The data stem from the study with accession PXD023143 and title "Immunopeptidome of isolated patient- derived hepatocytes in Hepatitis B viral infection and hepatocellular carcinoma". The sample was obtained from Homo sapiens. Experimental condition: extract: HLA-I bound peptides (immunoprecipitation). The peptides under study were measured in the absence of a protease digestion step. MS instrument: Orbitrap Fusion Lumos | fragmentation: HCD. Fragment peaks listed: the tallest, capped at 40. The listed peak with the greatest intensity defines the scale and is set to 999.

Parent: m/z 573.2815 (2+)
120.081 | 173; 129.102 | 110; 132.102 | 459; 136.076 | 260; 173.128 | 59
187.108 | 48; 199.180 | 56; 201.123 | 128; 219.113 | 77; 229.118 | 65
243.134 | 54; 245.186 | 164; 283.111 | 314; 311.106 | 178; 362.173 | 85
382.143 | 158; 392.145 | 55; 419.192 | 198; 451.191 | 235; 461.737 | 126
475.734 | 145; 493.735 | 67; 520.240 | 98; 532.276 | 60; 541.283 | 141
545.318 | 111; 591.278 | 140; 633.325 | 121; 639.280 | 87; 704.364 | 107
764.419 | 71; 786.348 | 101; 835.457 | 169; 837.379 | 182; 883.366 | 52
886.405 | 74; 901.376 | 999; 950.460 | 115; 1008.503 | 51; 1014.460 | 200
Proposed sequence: M[+15.9949]YAKEFDLL
Est. probability: 0.99
Calculated monoisotopic mass: 1144.5474 Da
Error: +0.9 ppm
Neutral mass: 1144.548 Da
Order not fixed by the main ion series: M1-Y2, K4-E5
Fragment annotation: 120.081: F immonium, 132.102: y1, 136.076: Y immonium, 201.123: internal-DL-28, 229.118: internal-DL, 245.186: y2, 283.111: a2, 311.106: b2, 382.143: b3, 392.145: internal-EFD, 451.191: b7^2, 520.240: internal-KEFD, 541.283: precursor-64^2, 639.280: b5, 764.419: y6, 786.348: b6, 835.457: y7, 837.379: b7-64, 883.366: b7-18, 901.376: b7, 950.460: b8-64, 1014.460: b8